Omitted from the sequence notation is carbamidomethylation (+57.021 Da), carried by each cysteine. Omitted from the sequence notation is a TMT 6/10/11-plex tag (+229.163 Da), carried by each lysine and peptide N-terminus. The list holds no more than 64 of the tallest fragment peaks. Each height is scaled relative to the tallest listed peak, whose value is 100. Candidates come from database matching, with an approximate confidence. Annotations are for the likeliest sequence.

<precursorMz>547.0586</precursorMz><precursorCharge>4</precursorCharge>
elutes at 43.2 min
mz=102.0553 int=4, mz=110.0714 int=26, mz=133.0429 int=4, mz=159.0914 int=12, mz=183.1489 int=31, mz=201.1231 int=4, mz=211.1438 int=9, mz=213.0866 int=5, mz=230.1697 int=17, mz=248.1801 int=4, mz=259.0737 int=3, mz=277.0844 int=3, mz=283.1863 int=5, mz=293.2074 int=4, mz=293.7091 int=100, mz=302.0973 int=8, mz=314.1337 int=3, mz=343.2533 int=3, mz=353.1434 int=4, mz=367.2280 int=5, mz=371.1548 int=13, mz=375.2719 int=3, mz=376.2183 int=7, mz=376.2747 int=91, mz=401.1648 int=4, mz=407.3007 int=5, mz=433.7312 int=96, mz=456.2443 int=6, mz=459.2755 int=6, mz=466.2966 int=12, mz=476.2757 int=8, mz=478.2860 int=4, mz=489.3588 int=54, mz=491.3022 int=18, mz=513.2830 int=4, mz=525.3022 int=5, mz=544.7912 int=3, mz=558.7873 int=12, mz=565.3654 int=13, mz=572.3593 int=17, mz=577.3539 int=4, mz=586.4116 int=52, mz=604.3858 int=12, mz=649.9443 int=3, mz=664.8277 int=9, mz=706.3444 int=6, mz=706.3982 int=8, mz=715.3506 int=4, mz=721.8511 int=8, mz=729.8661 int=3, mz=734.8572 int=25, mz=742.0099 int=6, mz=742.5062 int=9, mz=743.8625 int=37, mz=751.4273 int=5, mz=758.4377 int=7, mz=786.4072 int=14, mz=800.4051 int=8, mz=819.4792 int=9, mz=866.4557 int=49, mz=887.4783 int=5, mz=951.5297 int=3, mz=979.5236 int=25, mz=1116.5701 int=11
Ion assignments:
102.06 → immonium E
110.07 → immonium H
133.04 → immonium C(cam)
183.15 → int. IP-CO
211.14 → int. IP
213.09 → int. PD
230.17 → tag ion
293.71 → y(3)++
314.13 → int. PDT
371.15 → int. PDTG
376.27 → y(1)
456.24 → y(10)+++
478.29 → b(2)
489.36 → y(2)
558.79 → b(7)++
577.35 → b(3)
586.41 → y(3)
664.83 → b(9)++
706.34 → b(10)-H2O++
706.40 → b(4)
715.35 → b(10)++
734.86 → b(11)-H2O++
743.86 → b(11)++
800.41 → b(12)++
819.48 → b(5)
1116.57 → b(7)
Peptide candidates:
#1 TFVEICHPDTGIPLK 0.99
Modifications: only the fixed ones
Molecular formula: C94[13C]8H163N21[15N]2O27S
Bond coverage: 11 of 14
Measured neutral mass: 2184.205 Da
Order not fixed by the main ion series: T1-F2, C6-H7, P8-D9
Likely co-fragmented peptide: QTIWEM[Oxidation]LDK, 3+, precursor 546.64. Ions: b(2) 459.28, y(2) 491.30, b(3) 572.36, y(3) 604.39, b(4) 758.44, b(5) 887.48

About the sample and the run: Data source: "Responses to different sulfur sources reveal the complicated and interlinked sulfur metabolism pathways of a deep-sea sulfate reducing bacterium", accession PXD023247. The origin of the sample is Oceanidesulfovibrio marinus. Proteolysis: trypsin. These are HCD spectra acquired on Q Exactive Plus.